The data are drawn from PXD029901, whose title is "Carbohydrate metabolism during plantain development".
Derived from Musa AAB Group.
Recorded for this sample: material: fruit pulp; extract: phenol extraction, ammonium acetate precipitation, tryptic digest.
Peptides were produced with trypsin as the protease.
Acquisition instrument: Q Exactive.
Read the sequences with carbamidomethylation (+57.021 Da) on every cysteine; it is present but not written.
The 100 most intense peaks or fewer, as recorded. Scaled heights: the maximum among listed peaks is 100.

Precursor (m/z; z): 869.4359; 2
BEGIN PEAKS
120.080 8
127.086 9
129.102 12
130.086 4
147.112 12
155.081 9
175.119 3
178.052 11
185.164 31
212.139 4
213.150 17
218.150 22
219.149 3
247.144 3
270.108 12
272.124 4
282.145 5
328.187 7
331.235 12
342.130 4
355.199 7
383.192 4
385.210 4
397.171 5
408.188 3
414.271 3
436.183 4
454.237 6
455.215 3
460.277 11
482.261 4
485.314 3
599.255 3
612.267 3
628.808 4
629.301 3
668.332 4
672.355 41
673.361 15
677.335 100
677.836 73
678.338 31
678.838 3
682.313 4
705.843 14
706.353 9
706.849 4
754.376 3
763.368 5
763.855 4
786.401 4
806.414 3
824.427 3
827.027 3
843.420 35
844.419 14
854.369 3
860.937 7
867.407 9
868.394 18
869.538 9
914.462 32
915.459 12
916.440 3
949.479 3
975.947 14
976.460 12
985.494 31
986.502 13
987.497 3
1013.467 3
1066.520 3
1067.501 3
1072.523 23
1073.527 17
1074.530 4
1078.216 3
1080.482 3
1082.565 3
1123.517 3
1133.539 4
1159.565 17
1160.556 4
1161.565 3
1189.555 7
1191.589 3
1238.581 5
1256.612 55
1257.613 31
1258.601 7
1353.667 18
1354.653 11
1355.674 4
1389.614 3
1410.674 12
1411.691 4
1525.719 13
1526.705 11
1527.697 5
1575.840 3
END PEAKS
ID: LVDGPPSSAAGNPDEIAK (99%)
Monoisotopic mass: 1736.8581 Da | Error: -0.5 ppm | Explained intensity: 75% | Bonds covered: 15 of 17 | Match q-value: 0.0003 | Observed mass: 1736.857 Da | Stretches of unproven order: L1-V2, P13-D14
Fragment annotation:
127.086,int. GP-CO
129.102,y1-H2O
130.086,y1-NH3
147.112,y1
155.081,int. GP
185.164,a2
218.150,y2
270.108,int. DGP
272.124,int. VDG
282.145,int. PPS
328.187,b3
331.235,y3
342.130,int. PDE
385.210,b4
455.215,int. PDEI
460.277,y4
482.261,b5
628.808,y13^2
668.332,y14-H2O^2
672.355,y6
673.361,y6+i
677.335,y14^2
677.836,y14^2+i
678.338,y14^2+2i
678.838,y14^2+3i
705.843,y15^2
763.368,y16^2
786.401,y7
806.414,b9-H2O
824.427,b9
843.420,y8
844.419,y8+i
860.937,parent-NH3^2
914.462,y9
915.459,y9+i
985.494,y10
986.502,y10+i
987.497,y10+2i
1066.520,b12
1072.523,y11
1073.527,y11+i
1074.530,y11+2i
1159.565,y12
1238.581,y13-H2O
1256.612,y13
1257.613,y13+i
1353.667,y14
1389.614,b15-H2O
1410.674,y15
1525.719,y16